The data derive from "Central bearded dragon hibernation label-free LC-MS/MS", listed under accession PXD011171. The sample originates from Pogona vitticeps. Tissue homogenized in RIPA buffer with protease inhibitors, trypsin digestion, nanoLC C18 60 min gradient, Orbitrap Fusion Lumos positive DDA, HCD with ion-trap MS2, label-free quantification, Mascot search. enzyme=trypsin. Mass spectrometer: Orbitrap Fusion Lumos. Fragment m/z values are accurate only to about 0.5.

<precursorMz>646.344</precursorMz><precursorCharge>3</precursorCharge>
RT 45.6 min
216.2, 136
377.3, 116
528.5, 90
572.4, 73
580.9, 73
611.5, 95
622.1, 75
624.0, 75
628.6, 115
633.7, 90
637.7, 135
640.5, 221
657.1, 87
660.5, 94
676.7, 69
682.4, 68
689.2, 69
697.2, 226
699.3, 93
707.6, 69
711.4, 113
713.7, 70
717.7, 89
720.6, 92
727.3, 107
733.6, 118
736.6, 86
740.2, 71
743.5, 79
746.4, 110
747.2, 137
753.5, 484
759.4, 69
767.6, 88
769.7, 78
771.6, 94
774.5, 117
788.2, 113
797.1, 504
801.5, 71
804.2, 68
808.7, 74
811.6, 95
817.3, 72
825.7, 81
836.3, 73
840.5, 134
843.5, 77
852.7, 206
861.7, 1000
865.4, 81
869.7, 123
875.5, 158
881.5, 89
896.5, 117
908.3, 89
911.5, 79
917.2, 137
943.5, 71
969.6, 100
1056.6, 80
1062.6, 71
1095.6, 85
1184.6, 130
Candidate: SQETVIRELQPQQQPR, 99%
Monoisotopic mass: 1936.0126 Da; Protein: Afadin isoform X1 (AFDN, A0A6J0UT90); Protein positions: 1490-1505; Measured neutral mass: 1936.010 Da
What each peak is:
216.2, 136 <b2>
377.3, 116 <y6 2+>
528.5, 90 <y4>
572.4, 73 <n/a>
580.9, 73 <n/a>
611.5, 95 <n/a>
622.1, 75 <n/a>
624.0, 75 <n/a>
628.6, 115 <n/a>
633.7, 90 <n/a>
637.7, 135 <n/a>
640.5, 221 <n/a>
657.1, 87 <n/a>
660.5, 94 <n/a>
676.7, 69 <n/a>
682.4, 68 <n/a>
689.2, 69 <n/a>
697.2, 226 <y11 2+>
699.3, 93 <n/a>
707.6, 69 <n/a>
711.4, 113 <n/a>
713.7, 70 <n/a>
717.7, 89 <n/a>
720.6, 92 <n/a>
727.3, 107 <n/a>
733.6, 118 <n/a>
736.6, 86 <n/a>
740.2, 71 <n/a>
743.5, 79 <n/a>
746.4, 110 <y12 2+>
747.2, 137 <n/a>
753.5, 484 <y6>
759.4, 69 <n/a>
767.6, 88 <n/a>
769.7, 78 <b13 2+>
771.6, 94 <n/a>
774.5, 117 <n/a>
788.2, 113 <y13-H2O 2+>
797.1, 504 <y13 2+>
801.5, 71 <n/a>
804.2, 68 <n/a>
808.7, 74 <n/a>
811.6, 95 <n/a>
817.3, 72 <n/a>
825.7, 81 <n/a>
836.3, 73 <n/a>
840.5, 134 <n/a>
843.5, 77 <n/a>
852.7, 206 <y14-H2O 2+>
861.7, 1000 <y14 2+>
865.4, 81 <n/a>
869.7, 123 <n/a>
875.5, 158 <n/a>
881.5, 89 <y7>
896.5, 117 <n/a>
908.3, 89 <n/a>
911.5, 79 <n/a>
917.2, 137 <n/a>
943.5, 71 <b8>
969.6, 100 <n/a>
1056.6, 80 <b9>
1062.6, 71 <n/a>
1095.6, 85 <n/a>
1184.6, 130 <b10>